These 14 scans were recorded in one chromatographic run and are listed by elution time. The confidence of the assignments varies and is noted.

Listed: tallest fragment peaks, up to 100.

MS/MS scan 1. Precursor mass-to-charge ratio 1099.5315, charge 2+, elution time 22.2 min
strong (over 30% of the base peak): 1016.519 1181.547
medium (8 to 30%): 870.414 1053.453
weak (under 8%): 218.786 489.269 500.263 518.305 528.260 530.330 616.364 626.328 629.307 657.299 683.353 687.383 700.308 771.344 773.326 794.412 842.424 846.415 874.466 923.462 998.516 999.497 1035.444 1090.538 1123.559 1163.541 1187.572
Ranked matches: unidentified
Precursor neutral mass: 2197.048 Da

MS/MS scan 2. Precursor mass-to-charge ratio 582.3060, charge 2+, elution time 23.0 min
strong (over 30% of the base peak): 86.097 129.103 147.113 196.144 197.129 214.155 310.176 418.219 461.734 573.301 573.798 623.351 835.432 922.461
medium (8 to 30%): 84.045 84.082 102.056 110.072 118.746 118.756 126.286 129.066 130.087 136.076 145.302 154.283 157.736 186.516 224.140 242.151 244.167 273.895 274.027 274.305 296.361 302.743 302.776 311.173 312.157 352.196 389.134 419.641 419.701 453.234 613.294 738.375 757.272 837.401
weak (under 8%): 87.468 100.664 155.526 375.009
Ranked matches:
1) QISPDK(cam)QYK, likely, 75%
2) something unlisted, long shot, 25%
Precursor neutral mass: 1162.597 Da
Peak identities: [(84.045, "imm. Q-NH3"), (84.082, "imm. K-NH3"), (86.097, "imm. L/I"), (129.103, "y1-H2O"), (130.087, "y1-NH3"), (136.076, "imm. Y"), (147.113, "y1"), (214.155, "a2"), (224.140, "b2-H2O"), (242.151, "b2"), (310.176, "y2"), (311.173, "b3-H2O"), (312.157, "b3-NH3"), (418.219, "y6²⁺"), (461.734, "y7²⁺"), (573.301, "parent-H2O²⁺"), (573.798, "parent-NH3²⁺"), (623.351, "y4"), (738.375, "y5"), (835.432, "y6"), (837.401, "b7-NH3"), (922.461, "y7")]

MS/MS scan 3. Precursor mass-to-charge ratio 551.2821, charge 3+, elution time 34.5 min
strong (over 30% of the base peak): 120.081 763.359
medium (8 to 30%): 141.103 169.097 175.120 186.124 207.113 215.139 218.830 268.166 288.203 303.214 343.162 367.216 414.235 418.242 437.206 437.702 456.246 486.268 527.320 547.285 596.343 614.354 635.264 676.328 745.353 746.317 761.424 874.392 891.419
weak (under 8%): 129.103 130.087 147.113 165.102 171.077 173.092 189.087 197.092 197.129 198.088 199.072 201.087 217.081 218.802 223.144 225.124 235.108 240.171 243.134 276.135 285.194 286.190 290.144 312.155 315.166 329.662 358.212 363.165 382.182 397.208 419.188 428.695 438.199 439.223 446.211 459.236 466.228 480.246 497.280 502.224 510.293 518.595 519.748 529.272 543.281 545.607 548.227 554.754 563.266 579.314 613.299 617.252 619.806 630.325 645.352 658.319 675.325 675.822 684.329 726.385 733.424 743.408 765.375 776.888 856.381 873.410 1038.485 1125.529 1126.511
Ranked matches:
1) VK(cam)ELSFQSEEDRK, very likely, 85%
2) something unlisted, long shot, 15%
PTMs: carbamidomethylation on K2
Precursor neutral mass: 1650.824 Da
Residues the ladder does not order: none
Peak identities: [(120.081, "imm. F"), (129.103, "y1-H2O"), (130.087, "y1-NH3"), (147.113, "y1"), (189.087, "internal-SE-CO"), (199.072, "internal-SE-H2O"), (207.113, "internal-SF-CO"), (215.139, "internal-EL-CO"), (217.081, "internal-SE"), (225.124, "internal-EL-H2O"), (235.108, "internal-SF"), (243.134, "internal-EL"), (268.166, "b2-NH3"), (276.135, "internal-FQ"), (285.194, "b2"), (286.190, "y2-NH3"), (303.214, "y2"), (315.166, "internal-K(cam)E"), (329.662, "y5-H2O²⁺"), (363.165, "internal-SFQ"), (382.182, "y6²⁺"), (397.208, "b3-NH3"), (414.235, "b3"), (418.242, "y3"), (437.206, "y7-H2O²⁺"), (437.702, "y7-NH3²⁺"), (446.211, "y7²⁺"), (480.246, "b8-NH3²⁺"), (510.293, "b4-NH3"), (519.748, "y8²⁺"), (527.320, "b4"), (529.272, "y4-H2O"), (545.607, "parent-NH3³⁺"), (547.285, "y4"), (554.754, "y9-NH3²⁺"), (563.266, "y9²⁺"), (596.343, "b5-H2O"), (614.354, "b5"), (619.806, "y10²⁺"), (658.319, "y5-H2O"), (675.325, "b11²⁺"), (675.822, "y11-NH3²⁺"), (676.328, "y5"), (684.329, "y11²⁺"), (733.424, "a6"), (743.408, "b6-H2O"), (745.353, "y6-H2O"), (761.424, "b6"), (763.359, "y6"), (776.888, "y12²⁺"), (873.410, "y7-H2O"), (874.392, "y7-NH3"), (891.419, "y7"), (1038.485, "y8"), (1125.529, "y9")]

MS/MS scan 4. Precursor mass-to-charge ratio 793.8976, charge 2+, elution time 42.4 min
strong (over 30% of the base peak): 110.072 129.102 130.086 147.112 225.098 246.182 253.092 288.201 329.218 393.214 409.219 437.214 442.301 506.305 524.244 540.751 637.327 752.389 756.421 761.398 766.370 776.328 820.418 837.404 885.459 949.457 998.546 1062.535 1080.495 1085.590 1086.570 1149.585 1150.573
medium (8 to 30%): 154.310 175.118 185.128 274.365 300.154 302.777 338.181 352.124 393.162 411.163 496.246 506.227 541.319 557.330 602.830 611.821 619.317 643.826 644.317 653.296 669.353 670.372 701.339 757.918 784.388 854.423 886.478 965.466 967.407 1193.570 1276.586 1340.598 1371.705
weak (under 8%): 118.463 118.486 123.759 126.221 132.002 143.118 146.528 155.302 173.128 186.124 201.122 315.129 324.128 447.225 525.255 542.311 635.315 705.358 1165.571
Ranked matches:
1) IADHSLEAQDIM(ox)VK at M+1, near certain, 99%
PTMs: oxidation on M12
Protein's organism: Drosophila melanogaster
Precursor neutral mass: 1585.781 Da (M+1 peak)
Residues the ladder does not order: I1-A2
Peak identities: [(110.072, "imm. H"), (129.102, "y1-H2O"), (130.086, "y1-NH3"), (147.112, "y1"), (173.128, "internal-SL-CO"), (185.128, "b2"), (201.122, "internal-SL"), (225.098, "internal-HS"), (246.182, "y2"), (253.092, "internal-DH"), (300.154, "b3"), (315.129, "internal-AQD"), (324.128, "internal-ADH"), (329.218, "y3-CH4SO"), (338.181, "internal-HSL"), (393.214, "y3"), (409.219, "a4"), (411.163, "internal-ADHS"), (437.214, "b4"), (442.301, "y4-CH4SO"), (496.246, "a5"), (506.227, "b5-H2O"), (506.305, "y4"), (524.244, "b5"), (540.751, "b10²⁺"), (557.330, "y5-CH4SO"), (611.821, "y11-CH4SO²⁺"), (619.317, "b6-H2O"), (635.315, "y11-NH3²⁺"), (637.327, "b6"), (643.826, "y11²⁺"), (701.339, "y12²⁺"), (756.421, "y7-CH4SO"), (761.398, "parent-CH4SO²⁺"), (766.370, "b7"), (784.388, "parent-H2O²⁺"), (820.418, "y7"), (837.404, "b8"), (885.459, "y8-CH4SO"), (949.457, "y8"), (965.466, "b9"), (998.546, "y9-CH4SO"), (1062.535, "y9"), (1080.495, "b10"), (1149.585, "y10"), (1193.570, "b11"), (1340.598, "b12")]

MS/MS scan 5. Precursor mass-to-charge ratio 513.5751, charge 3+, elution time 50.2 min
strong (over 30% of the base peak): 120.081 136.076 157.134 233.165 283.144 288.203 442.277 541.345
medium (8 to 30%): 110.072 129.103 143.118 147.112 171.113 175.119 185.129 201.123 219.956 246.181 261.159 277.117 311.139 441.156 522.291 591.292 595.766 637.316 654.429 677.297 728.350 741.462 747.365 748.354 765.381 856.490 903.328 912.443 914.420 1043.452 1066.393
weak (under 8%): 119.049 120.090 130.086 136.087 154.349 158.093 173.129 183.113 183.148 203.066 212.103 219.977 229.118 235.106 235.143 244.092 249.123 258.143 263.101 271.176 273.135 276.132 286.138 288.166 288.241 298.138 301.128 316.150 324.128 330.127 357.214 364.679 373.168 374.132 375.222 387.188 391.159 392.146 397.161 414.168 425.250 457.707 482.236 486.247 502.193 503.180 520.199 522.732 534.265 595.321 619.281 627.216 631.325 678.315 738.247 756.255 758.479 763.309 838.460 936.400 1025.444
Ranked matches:
1) AIYFEGEHGMDIR at M+1, near certain, 99%
PTMs: none
Protein's organism: Drosophila melanogaster
Precursor neutral mass: 1537.703 Da (M+1 peak)
Residues the ladder does not order: A1-I2, G6-E7, M10-D11
Peak identities: [(110.072, "imm. H"), (120.081, "imm. F"), (136.076, "imm. Y"), (157.134, "a2"), (158.093, "y1-NH3"), (175.119, "y1"), (185.129, "b2"), (201.123, "internal-DI-CO"), (229.118, "internal-DI"), (249.123, "internal-FE-CO"), (271.176, "y2-NH3"), (277.117, "internal-FE"), (283.144, "internal-YF-CO"), (288.203, "y2"), (311.139, "internal-YF"), (324.128, "internal-GEH"), (364.679, "y6²⁺"), (441.156, "internal-HGMD"), (457.707, "y8²⁺"), (534.265, "y4"), (591.292, "y5"), (595.766, "y10²⁺"), (677.297, "y11²⁺"), (728.350, "y6"), (914.420, "y8"), (1025.444, "y9-H2O"), (1043.452, "y9")]

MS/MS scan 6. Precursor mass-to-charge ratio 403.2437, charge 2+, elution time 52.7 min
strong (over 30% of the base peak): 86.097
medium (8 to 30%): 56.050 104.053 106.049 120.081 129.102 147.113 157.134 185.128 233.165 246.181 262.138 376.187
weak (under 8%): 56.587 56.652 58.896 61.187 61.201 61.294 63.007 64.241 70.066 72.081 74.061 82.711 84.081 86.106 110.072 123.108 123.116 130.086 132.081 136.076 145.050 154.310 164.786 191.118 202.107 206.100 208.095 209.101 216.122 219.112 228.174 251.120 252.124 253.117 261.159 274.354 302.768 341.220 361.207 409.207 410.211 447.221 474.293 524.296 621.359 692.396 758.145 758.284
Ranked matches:
1) LAFLDVK, near certain, 99%
PTMs: none
Protein's organism: Drosophila melanogaster
Precursor neutral mass: 804.473 Da
Residues the ladder does not order: none
Peak identities: [(72.081, "imm. V"), (84.081, "imm. K-NH3"), (86.097, "imm. L/I"), (120.081, "imm. F"), (129.102, "y1-H2O"), (130.086, "y1-NH3"), (147.113, "y1"), (157.134, "a2"), (185.128, "b2"), (191.118, "internal-AF-CO"), (219.112, "internal-AF"), (233.165, "internal-FL-CO"), (246.181, "y2"), (261.159, "internal-FL"), (361.207, "y3"), (376.187, "internal-FLD"), (447.221, "internal-AFLD"), (474.293, "y4"), (621.359, "y5"), (692.396, "y6")]

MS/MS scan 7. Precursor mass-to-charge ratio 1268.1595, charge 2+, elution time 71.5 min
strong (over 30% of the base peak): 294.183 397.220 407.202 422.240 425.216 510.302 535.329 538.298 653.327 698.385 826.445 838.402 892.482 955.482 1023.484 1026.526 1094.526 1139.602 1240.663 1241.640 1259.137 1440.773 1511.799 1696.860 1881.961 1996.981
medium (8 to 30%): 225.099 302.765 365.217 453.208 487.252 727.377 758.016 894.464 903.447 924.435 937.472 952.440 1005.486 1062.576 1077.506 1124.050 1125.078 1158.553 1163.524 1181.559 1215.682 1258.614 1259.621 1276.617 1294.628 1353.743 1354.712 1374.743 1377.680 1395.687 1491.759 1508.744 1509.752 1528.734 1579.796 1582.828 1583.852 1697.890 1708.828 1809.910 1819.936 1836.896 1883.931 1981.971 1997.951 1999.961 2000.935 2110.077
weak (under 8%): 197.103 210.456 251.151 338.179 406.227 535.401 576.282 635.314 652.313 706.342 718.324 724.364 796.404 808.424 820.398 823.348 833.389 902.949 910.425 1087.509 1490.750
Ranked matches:
1) SLSHLDGQNAASLTLAEQYIGAFK at M+1, near certain, 99%
PTMs: none
Protein's organism: Drosophila melanogaster
Precursor neutral mass: 2534.304 Da (M+1 peak)
Residues the ladder does not order: S1-H4, G7-Q8, F23-K24
Peak identities: [(197.103, "internal-SH-CO"), (225.099, "internal-SH"), (251.151, "internal-HL"), (294.183, "y2"), (338.179, "internal-LSH"), (365.217, "y3"), (397.220, "a4"), (407.202, "b4-H2O"), (422.240, "y4"), (425.216, "b4"), (453.208, "internal-SHLD"), (510.302, "a5"), (535.329, "y5"), (538.298, "b5"), (635.314, "b6-H2O"), (653.327, "b6"), (698.385, "y6"), (820.398, "b8-H2O"), (826.445, "y7"), (838.402, "b8"), (937.472, "y8-H2O"), (952.440, "b9"), (955.482, "y8"), (1005.486, "b10-H2O"), (1023.484, "b10"), (1026.526, "y9"), (1077.506, "b11-NH3"), (1094.526, "b11"), (1139.602, "y10"), (1163.524, "b12-H2O"), (1181.559, "b12"), (1240.663, "y11"), (1259.137, "parent-NH3²⁺"), (1276.617, "b13-H2O"), (1294.628, "b13"), (1353.743, "y12"), (1377.680, "b14-H2O"), (1395.687, "b14"), (1440.773, "y13"), (1490.750, "b15-H2O"), (1491.759, "b15-NH3"), (1508.744, "b15"), (1509.752, "b15 iso1"), (1511.799, "y14"), (1579.796, "b16"), (1582.828, "y15"), (1696.860, "y16"), (1708.828, "b17"), (1836.896, "b18"), (1881.961, "y18"), (1981.971, "b19-H2O"), (1996.981, "y19"), (1999.961, "b19"), (2110.077, "y20")]

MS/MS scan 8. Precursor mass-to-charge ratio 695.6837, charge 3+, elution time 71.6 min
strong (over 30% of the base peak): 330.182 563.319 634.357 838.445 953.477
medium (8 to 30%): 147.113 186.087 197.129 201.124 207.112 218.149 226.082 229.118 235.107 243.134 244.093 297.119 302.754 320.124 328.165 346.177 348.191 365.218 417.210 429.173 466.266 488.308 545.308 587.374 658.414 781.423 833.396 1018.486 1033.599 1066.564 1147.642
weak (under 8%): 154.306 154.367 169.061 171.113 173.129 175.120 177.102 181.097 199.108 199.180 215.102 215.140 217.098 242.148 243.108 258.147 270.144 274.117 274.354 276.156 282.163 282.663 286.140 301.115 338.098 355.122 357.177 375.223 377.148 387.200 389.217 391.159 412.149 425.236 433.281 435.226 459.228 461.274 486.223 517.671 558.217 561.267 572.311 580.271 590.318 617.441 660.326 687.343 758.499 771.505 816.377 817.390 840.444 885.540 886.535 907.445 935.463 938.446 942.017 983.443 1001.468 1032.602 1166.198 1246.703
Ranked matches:
1) FSLLENEGQIDGFAPTFAK at M+1, near certain, 99%
PTMs: none
Protein's organism: Drosophila melanogaster
Precursor neutral mass: 2084.029 Da (M+1 peak)
Residues the ladder does not order: F1-S2, N6-E7, G8-Q9
Peak identities: [(147.113, "y1"), (171.113, "internal-PT-CO"), (181.097, "internal-PT-H2O"), (186.087, "internal-GQ"), (199.108, "internal-PT"), (201.124, "y2-NH3"), (207.112, "a2"), (215.140, "internal-LE-CO"), (217.098, "b2-H2O"), (218.149, "y2"), (226.082, "internal-EN-H2O"), (229.118, "internal-ID"), (235.107, "b2"), (242.148, "internal-QI"), (243.134, "internal-LE"), (244.093, "internal-EN"), (270.144, "internal-APT"), (282.163, "y5²⁺"), (282.663, "y5²⁺ iso1"), (286.140, "internal-IDG"), (301.115, "internal-NEG"), (320.124, "internal-DGF"), (328.165, "internal-PTF-H2O"), (330.182, "b3-H2O"), (346.177, "internal-PTF"), (348.191, "b3"), (357.177, "internal-LEN"), (365.218, "y3"), (391.159, "internal-DGFA"), (417.210, "internal-FAPT"), (429.173, "internal-NEGQ"), (433.281, "a4"), (461.274, "b4"), (466.266, "y4"), (486.223, "internal-LENE"), (545.308, "y5-H2O"), (563.319, "y5"), (572.311, "b5-H2O"), (590.318, "b5"), (634.357, "y6"), (781.423, "y7"), (816.377, "b7-NH3"), (833.396, "b7"), (838.445, "y8"), (935.463, "y9-H2O"), (953.477, "y9"), (1018.486, "b9"), (1066.564, "y10")]

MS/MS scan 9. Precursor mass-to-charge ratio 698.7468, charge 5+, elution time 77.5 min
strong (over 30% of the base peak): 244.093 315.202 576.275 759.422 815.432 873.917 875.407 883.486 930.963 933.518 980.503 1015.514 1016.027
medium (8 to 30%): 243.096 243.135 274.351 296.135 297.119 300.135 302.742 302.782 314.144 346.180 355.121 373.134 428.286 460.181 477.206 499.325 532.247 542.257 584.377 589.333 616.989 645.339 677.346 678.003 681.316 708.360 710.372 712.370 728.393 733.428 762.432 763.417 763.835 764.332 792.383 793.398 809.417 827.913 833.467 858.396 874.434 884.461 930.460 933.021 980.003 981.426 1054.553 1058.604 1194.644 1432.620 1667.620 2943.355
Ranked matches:
1) QGQYVPMAIEDQVAVIYC(cam)GVRGHLDKMDPAK at M+1, likely, 70%
2) QGQYVPMAIEDQ(deam)VAVIYC(cam)GVRGHLDKMDPAK, long shot, 20%
Either deamidation, or the instrument picked a heavier isotope.
Protein's organism: Drosophila melanogaster
Precursor neutral mass: 3488.698 Da (M+1 peak)
Peak identities (top candidate): [(296.135, "b3-H2O"), (297.119, "b3-NH3"), (300.135, "internal-PMA"), (314.144, "b3"), (315.202, "y3"), (355.121, "internal-EDQ-H2O"), (373.134, "internal-EDQ"), (460.181, "b4-NH3"), (477.206, "b4"), (576.275, "b5"), (677.346, "y18³⁺"), (710.372, "y19³⁺"), (712.370, "y13²⁺"), (792.383, "y14²⁺"), (858.396, "b8-NH3"), (873.917, "y15²⁺"), (875.407, "b8"), (930.460, "y16²⁺"), (930.963, "y16²⁺ iso1"), (980.003, "y17²⁺"), (980.503, "y17²⁺ iso1"), (1015.514, "y18²⁺")]

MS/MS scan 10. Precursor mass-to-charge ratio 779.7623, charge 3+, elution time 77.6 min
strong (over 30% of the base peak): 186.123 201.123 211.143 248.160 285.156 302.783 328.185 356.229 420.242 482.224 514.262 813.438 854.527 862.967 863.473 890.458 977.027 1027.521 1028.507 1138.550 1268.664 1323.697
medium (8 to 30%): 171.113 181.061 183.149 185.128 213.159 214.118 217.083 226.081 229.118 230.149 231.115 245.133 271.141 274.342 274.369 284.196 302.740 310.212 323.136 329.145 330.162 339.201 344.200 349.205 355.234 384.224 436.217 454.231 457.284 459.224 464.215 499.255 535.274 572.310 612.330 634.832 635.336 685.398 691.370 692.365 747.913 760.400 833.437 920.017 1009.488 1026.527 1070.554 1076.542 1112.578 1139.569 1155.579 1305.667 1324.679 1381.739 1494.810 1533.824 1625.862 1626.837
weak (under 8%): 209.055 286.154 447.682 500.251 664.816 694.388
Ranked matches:
1) LGNVDIVMLLLQHGAQVDATTK at M+1, near certain, 99%
PTMs: none
Precursor neutral mass: 2336.265 Da (M+1 peak)
Residues the ladder does not order: L1-G2, A15-V17, T21-K22
Peak identities: [(171.113, "b2"), (186.123, "internal-NV-CO"), (201.123, "internal-DI-CO"), (213.159, "internal-IV"), (214.118, "internal-NV"), (229.118, "internal-DI"), (230.149, "y2-H2O"), (231.115, "internal-VM"), (245.133, "internal-ML"), (248.160, "y2"), (271.141, "internal-GNV"), (285.156, "b3"), (328.185, "internal-VDI"), (329.145, "internal-NVD"), (344.200, "internal-IVM"), (349.205, "y3"), (355.234, "internal-LLQ"), (356.229, "a4"), (384.224, "b4"), (420.242, "y4"), (457.284, "internal-IVML"), (459.224, "internal-DIVM"), (482.224, "b5-NH3"), (499.255, "b5"), (514.262, "y10²⁺"), (535.274, "y5"), (612.330, "b6"), (634.832, "y12²⁺"), (635.336, "y12²⁺ iso1"), (691.370, "y13²⁺"), (694.388, "b7-NH3"), (747.913, "y14²⁺"), (813.438, "y15²⁺"), (833.437, "y8"), (862.967, "y16²⁺"), (863.473, "y16²⁺ iso1"), (890.458, "y9"), (977.027, "y18²⁺"), (1009.488, "y10-H2O"), (1027.521, "y10"), (1138.550, "y11-NH3"), (1155.579, "y11"), (1268.664, "y12"), (1381.739, "y13"), (1494.810, "y14"), (1625.862, "y15")]

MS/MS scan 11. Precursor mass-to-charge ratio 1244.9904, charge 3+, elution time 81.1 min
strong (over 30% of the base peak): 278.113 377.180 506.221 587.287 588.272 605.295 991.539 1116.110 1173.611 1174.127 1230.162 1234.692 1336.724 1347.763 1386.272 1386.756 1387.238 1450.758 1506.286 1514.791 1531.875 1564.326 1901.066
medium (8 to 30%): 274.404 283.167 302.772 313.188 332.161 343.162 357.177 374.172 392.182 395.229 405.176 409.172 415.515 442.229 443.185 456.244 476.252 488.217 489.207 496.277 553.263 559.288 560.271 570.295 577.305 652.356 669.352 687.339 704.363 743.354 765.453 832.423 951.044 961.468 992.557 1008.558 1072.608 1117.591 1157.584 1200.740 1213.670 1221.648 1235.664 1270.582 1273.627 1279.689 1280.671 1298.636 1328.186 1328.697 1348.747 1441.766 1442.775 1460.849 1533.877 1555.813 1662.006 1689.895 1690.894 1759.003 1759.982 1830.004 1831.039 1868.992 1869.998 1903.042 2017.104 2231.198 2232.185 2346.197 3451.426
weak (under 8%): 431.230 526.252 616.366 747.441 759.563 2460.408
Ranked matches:
1) EVYNVVQEVNVLDSQDAANLALLSRPELGVTFTK at M+1, near certain, 99%
PTMs: none
Precursor neutral mass: 3731.949 Da (M+1 peak)
Residues the ladder does not order: E1-Y3, N19-L20, S24-R25, P26-E27, G29-V30, F32-K34
Peak identities: [(278.113, "internal-YN"), (313.188, "internal-NVV"), (343.162, "internal-EVN"), (357.177, "internal-VQE"), (374.172, "b3-H2O"), (377.180, "internal-VYN"), (392.182, "b3"), (395.229, "y3"), (442.229, "internal-EVNV"), (456.244, "internal-VVQE"), (476.252, "internal-VYNV"), (488.217, "b4-H2O"), (489.207, "b4-NH3"), (496.277, "y4"), (506.221, "b4"), (587.287, "b5-H2O"), (588.272, "b5-NH3"), (605.295, "b5"), (652.356, "y6"), (687.339, "b6-NH3"), (704.363, "b6"), (747.441, "y7-H2O"), (765.453, "y7"), (832.423, "b7"), (951.044, "y18²⁺"), (961.468, "b8"), (991.539, "y9"), (1008.558, "y19²⁺"), (1072.608, "y20²⁺"), (1116.110, "y21²⁺"), (1173.611, "y22²⁺"), (1221.648, "y23-NH3²⁺"), (1230.162, "y23²⁺"), (1234.692, "y11"), (1273.627, "b11"), (1279.689, "y24²⁺"), (1328.186, "y25-NH3²⁺"), (1328.697, "y25-NH3²⁺ iso1"), (1336.724, "y25²⁺"), (1347.763, "y12"), (1386.272, "y26²⁺"), (1441.766, "y27-H2O²⁺"), (1450.758, "y27²⁺"), (1460.849, "y13"), (1506.286, "y28-NH3²⁺"), (1514.791, "y28²⁺"), (1531.875, "y14"), (1555.813, "y29-NH3²⁺"), (1564.326, "y29²⁺"), (1759.003, "y16"), (1901.066, "y18"), (2231.198, "y21"), (2232.185, "y21 iso1"), (2346.197, "y22")]

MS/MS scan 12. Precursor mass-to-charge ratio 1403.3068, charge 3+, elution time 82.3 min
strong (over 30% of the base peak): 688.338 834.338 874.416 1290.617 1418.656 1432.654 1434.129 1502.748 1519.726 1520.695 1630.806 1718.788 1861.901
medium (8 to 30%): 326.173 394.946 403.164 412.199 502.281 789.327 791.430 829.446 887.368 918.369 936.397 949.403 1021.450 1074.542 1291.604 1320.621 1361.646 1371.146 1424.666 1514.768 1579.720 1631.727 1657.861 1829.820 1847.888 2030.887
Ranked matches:
1) TLMDSVC(cam)EIYEPQWSGYDALQAQTGASESLWADFAHK at M+3, very likely, 90%
PTMs: carbamidomethylation on C7
Protein's organism: Drosophila melanogaster
Precursor neutral mass: 4206.899 Da (M+3 peak)
Residues the ladder does not order: T1-E8, I9-E11, P12-Q21, A22-Q23, S27-E28, S29-L30, A32-D33, F34-K37
Peak identities: [(403.164, "internal-C(cam)EI"), (412.199, "internal-PQW"), (502.281, "y4"), (688.338, "y6"), (789.327, "b7-H2O"), (874.416, "y7"), (918.369, "b8-H2O"), (936.397, "b8"), (1074.542, "y9"), (1290.617, "y11"), (1361.646, "y12"), (1418.656, "y13"), (1432.654, "y26²⁺"), (1519.726, "y14"), (1718.788, "y16"), (1829.820, "y17-NH3")]

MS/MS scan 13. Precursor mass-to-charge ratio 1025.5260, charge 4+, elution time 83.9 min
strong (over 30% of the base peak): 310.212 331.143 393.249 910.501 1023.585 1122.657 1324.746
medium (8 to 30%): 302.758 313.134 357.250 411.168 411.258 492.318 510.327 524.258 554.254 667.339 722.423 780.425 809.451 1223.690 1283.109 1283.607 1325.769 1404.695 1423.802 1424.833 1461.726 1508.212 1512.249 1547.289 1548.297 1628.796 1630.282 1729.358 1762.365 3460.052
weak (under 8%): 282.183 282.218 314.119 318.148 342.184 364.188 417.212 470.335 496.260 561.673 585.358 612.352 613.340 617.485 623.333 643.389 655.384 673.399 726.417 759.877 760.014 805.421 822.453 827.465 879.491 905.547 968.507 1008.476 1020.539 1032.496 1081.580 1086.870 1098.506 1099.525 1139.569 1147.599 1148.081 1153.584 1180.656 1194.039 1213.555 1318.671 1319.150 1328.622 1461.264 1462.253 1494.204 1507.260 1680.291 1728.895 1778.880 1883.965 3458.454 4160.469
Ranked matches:
1) QAMPIVTVYATLGDDGVAHC(cam)ITETEVTTVITSHDLLPK at M+3, near certain, 99%
PTMs: carbamidomethylation on C20
Precursor neutral mass: 4098.075 Da (M+3 peak)
Residues the ladder does not order: Q1-M3, P4-V6, T7-V8, A10-L12, G13-D14, D15-A18, H19-I21, T22-E23, T24-E25, L36-K38
Peak identities: [(310.212, "internal-PIV"), (313.134, "b3-H2O"), (314.119, "b3-NH3"), (331.143, "b3"), (342.184, "internal-MPI"), (357.250, "y3"), (364.188, "internal-TVY"), (411.168, "b4-NH3"), (411.258, "internal-PIVT"), (470.335, "y4"), (510.327, "internal-PIVTV"), (524.258, "b5-NH3"), (585.358, "y5"), (612.352, "y11²⁺"), (623.333, "b6-NH3"), (722.423, "y6"), (809.451, "y7"), (822.453, "b8-H2O"), (827.465, "y15²⁺"), (910.501, "y8"), (1023.585, "y9"), (1122.657, "y10"), (1147.599, "y20²⁺"), (1213.555, "b23-NH3²⁺"), (1223.690, "y11"), (1318.671, "y24²⁺"), (1324.746, "y12"), (1328.622, "b25-NH3²⁺"), (1404.695, "y26²⁺"), (1423.802, "y13"), (1547.289, "y29²⁺"), (1628.796, "y30²⁺"), (1728.895, "y32²⁺"), (1883.965, "y17")]

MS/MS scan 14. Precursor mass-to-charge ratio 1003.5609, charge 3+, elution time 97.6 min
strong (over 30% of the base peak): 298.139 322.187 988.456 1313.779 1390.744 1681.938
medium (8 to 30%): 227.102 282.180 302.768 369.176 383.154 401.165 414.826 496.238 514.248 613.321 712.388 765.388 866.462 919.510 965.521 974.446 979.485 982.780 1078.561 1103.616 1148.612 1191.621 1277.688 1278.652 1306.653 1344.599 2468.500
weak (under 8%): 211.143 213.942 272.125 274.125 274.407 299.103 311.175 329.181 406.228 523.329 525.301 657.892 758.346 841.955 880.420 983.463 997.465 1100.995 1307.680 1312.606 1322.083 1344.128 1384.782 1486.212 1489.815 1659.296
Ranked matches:
1) EAEAIVVATVQTLPEAAPLAIDTILASATK at M+2, very likely, 90%
PTMs: none
Protein's organism: Drosophila melanogaster
Precursor neutral mass: 3007.661 Da (M+2 peak)
Residues the ladder does not order: E1-A4, A8-L13, P14-A16, P18-L19, A20-I21, D22-A26, S27-K30
Peak identities: [(272.125, "internal-AEA"), (282.180, "internal-APL"), (298.139, "internal-PEA"), (329.181, "internal-TVQ"), (369.176, "internal-PEAA"), (383.154, "b4-H2O"), (401.165, "b4"), (406.228, "y4"), (496.238, "b5-H2O"), (514.248, "b5"), (613.321, "b6"), (712.388, "b7"), (866.462, "b9-H2O"), (919.510, "y9"), (965.521, "b10-H2O"), (1103.616, "y11"), (1313.779, "y13"), (1384.782, "y14"), (1681.938, "y17")]

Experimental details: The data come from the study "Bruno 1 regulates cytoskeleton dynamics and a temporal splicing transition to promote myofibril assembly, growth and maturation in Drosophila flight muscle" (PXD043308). In terms of species, the sample is from Drosophila melanogaster. Sample conditions: material: flight muscle. Proteins were proteolysed with trypsin. MS/MS on Q Exactive HF, fragmentation by HCD.